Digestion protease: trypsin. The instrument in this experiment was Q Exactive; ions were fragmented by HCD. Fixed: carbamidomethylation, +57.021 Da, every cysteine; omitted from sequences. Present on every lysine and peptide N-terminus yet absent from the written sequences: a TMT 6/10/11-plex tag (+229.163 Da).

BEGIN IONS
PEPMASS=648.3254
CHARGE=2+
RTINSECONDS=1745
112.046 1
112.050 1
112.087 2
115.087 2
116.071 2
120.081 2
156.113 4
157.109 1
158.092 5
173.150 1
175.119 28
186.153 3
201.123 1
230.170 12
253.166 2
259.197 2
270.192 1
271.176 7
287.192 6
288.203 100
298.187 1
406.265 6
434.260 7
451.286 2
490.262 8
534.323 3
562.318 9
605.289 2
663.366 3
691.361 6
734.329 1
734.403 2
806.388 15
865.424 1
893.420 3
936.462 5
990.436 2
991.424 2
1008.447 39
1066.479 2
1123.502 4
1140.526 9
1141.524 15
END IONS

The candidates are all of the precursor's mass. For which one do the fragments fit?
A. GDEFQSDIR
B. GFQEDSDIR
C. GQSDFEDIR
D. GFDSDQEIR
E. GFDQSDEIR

B, that is, GFQEDSDIR. Number of matched b and y ions: 7 for A, 12 for B, 5 for C, 5 for D and 5 for E.

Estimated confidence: firm
Fragment ions: 175.119: y1, 288.203: y2, 490.262: y4, 605.289: y5, 734.329: y6, 287.192: b1, 434.260: b2, 562.318: b3, 691.361: b4, 806.388: b5, 893.420: b6, 1008.447: b7, 157.109: y1-H2O, 158.092: y1-NH3, 270.192: y2-H2O, 271.176: y2-NH3, 990.436: b7-H2O, 991.424: b7-NH3, 259.197: a1, 406.265: a2, 534.323: a3, 663.366: a4, 865.424: a6, 112.087: immonium R-NH3, 120.081: immonium F, 230.170: whole tag